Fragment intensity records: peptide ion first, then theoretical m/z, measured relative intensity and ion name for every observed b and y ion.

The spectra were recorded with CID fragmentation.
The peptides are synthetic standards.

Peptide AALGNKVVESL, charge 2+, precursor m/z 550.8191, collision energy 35
219.134	42	y(2)
256.166	5	b(3)
313.187	4	b(4)
348.177	27	y(3)
377.235	1	b(8)²⁺
427.230	9	b(5)
441.756	8	b(9)²⁺
447.245	19	y(4)
479.782	65	y(9)²⁺
485.272	58	b(10)²⁺
515.301	9	y(10)²⁺
555.325	3	b(6)
654.393	36	b(7)
674.408	6	y(6)
753.462	86	b(8)
788.451	9	y(7)
845.473	29	y(8)
882.504	100	b(9)
958.557	8	y(9)
969.536	16	b(10)

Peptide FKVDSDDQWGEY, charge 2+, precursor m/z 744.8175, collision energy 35
276.171	5	b(2)
311.124	2	y(2)
368.145	4	y(3)
375.239	4	b(3)
490.266	12	b(4)
554.225	16	y(4)
561.249	6	b(9)²⁺
577.298	4	b(5)
589.759	5	b(10)²⁺
654.281	100	b(11)²⁺
671.283	1	y(11)²⁺
682.283	7	y(5)
692.325	12	b(6)
797.310	3	y(6)
807.352	13	b(7)
912.337	3	y(7)
935.411	28	b(8)
999.369	8	y(8)
1114.396	7	y(9)
1121.490	34	b(9)
1178.511	14	b(10)
1213.464	12	y(10)
1307.554	14	b(11)

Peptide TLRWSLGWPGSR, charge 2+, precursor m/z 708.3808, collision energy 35
215.139	3	b(2)
319.172	3	y(3)
371.240	23	b(3)
416.225	54	y(4)
549.298	5	b(9)²⁺
557.319	5	b(4)
601.315	54	y(10)²⁺
602.305	23	y(5)
621.325	5	b(11)²⁺
644.352	13	b(5)
657.857	15	y(11)²⁺
659.326	49	y(6)
757.436	13	b(6)
772.410	21	y(7)
814.457	15	b(7)
859.442	46	y(8)
1000.536	100	b(8)
1045.521	77	y(9)
1154.611	5	b(10)
1241.643	18	b(11)

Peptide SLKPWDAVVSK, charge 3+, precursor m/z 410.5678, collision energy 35
147.113	1	y(1)
201.123	10	b(2)
216.644	4	y(4)²⁺
234.145	4	y(2)
252.163	4	y(5)²⁺
306.679	6	b(5)²⁺
309.676	2	y(6)²⁺
329.218	1	b(3)
333.213	38	y(3)
364.192	22	b(6)²⁺
399.711	21	b(7)²⁺
402.716	2	y(7)²⁺
426.271	10	b(4)
432.282	22	y(4)
449.245	8	b(8)²⁺
451.243	3	y(8)²⁺
498.779	1	b(9)²⁺
503.319	18	y(5)
515.290	100	y(9)²⁺
571.832	6	y(10)²⁺
612.350	3	b(5)
618.346	6	y(6)
727.377	8	b(6)
798.414	12	b(7)

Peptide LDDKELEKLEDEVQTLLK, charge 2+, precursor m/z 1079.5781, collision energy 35
344.145	3	b(3)
373.281	4	y(3)
472.240	3	b(4)
474.329	10	y(4)
537.787	2	y(9)²⁺
601.283	13	b(5)
602.387	11	y(5)
664.833	1	b(11)²⁺
701.456	13	y(6)
714.367	18	b(6)
722.898	2	y(12)²⁺
729.354	5	b(12)²⁺
778.888	3	b(13)²⁺
779.440	6	y(13)²⁺
830.498	57	y(7)
842.917	7	b(14)²⁺
843.409	45	b(7)
843.962	14	y(14)²⁺
893.441	8	b(15)²⁺
908.009	55	y(15)²⁺
945.525	20	y(8)
949.983	18	b(16)²⁺
965.523	100	y(16)²⁺
971.504	27	b(8)
1006.525	35	b(17)²⁺
1023.036	7	y(17)²⁺
1084.589	8	b(9)
1187.652	50	y(10)
1213.631	21	b(10)
1315.747	51	y(11)
1328.658	53	b(11)
1444.789	24	y(12)
1457.701	13	b(12)
1556.769	12	b(13)
1557.873	30	y(13)
1684.828	9	b(14)
1686.916	8	y(14)
1785.875	5	b(15)
1898.959	5	b(16)

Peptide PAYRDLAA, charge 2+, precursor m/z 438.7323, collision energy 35
161.092	5	y(2)
169.097	9	b(2)
274.176	2	y(3)
302.148	12	b(5)²⁺
332.160	2	b(3)
358.690	36	b(6)²⁺
394.208	100	b(7)²⁺
488.262	6	b(4)
545.304	4	y(5)
603.289	9	b(5)
708.367	33	y(6)
716.373	19	b(6)
779.405	14	y(7)
787.410	17	b(7)

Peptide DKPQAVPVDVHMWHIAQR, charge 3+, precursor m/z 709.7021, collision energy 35
244.129	1	b(2)
312.682	2	y(5)²⁺
368.703	1	b(7)²⁺
374.215	5	y(3)
471.242	6	y(7)²⁺
487.299	5	y(4)
540.278	9	b(5)
589.306	73	y(9)²⁺
593.814	11	b(11)²⁺
624.358	12	y(5)
639.346	10	b(6)
646.819	1	y(10)²⁺
659.335	6	b(12)²⁺
696.354	4	y(11)²⁺
736.399	2	b(7)
744.880	51	y(12)²⁺
752.374	4	b(13)²⁺
794.414	20	y(13)²⁺
810.437	16	y(6)
820.904	4	b(14)²⁺
829.933	37	y(14)²⁺
835.467	2	b(8)
877.446	5	b(15)²⁺
893.962	5	y(15)²⁺
912.964	1	b(16)²⁺
941.477	32	y(7)
942.489	100	y(16)²⁺
950.494	20	b(9)
976.994	1	b(17)²⁺
1049.563	4	b(10)
1078.536	2	y(8)
1177.605	2	y(9)
1488.753	4	y(12)

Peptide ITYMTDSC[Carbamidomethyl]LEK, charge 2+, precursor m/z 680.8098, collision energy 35
215.139	10	b(2)
276.155	4	y(2)
378.202	10	b(3)
389.239	5	y(3)
426.692	1	y(7)²⁺
509.243	12	b(4)
549.270	9	y(4)
573.744	54	y(9)²⁺
610.291	10	b(5)
624.268	9	y(10)²⁺
636.302	21	y(5)
725.317	8	b(6)
751.329	33	y(6)
812.349	5	b(7)
852.377	91	y(7)
972.380	3	b(8)
983.417	49	y(8)
1085.464	5	b(9)
1146.481	100	y(9)
1214.507	11	b(10)
1247.528	7	y(10)

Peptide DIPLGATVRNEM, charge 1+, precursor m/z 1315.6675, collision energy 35
749.361	1	y(6)
877.420	2	y(8)
923.531	3	b(9)
990.504	1	y(9)
1037.574	2	b(10)
1087.556	11	y(10)
1166.616	11	b(11)
1200.641	100	y(11)

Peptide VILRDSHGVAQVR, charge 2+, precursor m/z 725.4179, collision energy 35
213.160	3	b(2)
274.187	2	y(2)
326.244	2	b(3)
383.720	2	y(7)²⁺
402.246	5	y(3)
411.235	3	b(7)²⁺
439.746	12	b(8)²⁺
473.283	10	y(4)
482.345	9	b(4)
484.749	2	y(9)²⁺
489.280	16	b(9)²⁺
524.799	19	b(10)²⁺
562.800	5	y(10)²⁺
572.352	5	y(5)
588.828	45	b(11)²⁺
597.372	87	b(5)
619.342	9	y(11)²⁺
629.373	29	y(6)
638.362	13	b(12)²⁺
675.884	2	y(12)²⁺
684.404	7	b(6)
766.432	17	y(7)
821.463	10	b(7)
853.464	100	y(8)
878.484	6	b(8)
968.491	31	y(9)
977.553	17	b(9)
1048.590	12	b(10)
1124.592	1	y(10)
1176.648	10	b(11)
1275.717	26	b(12)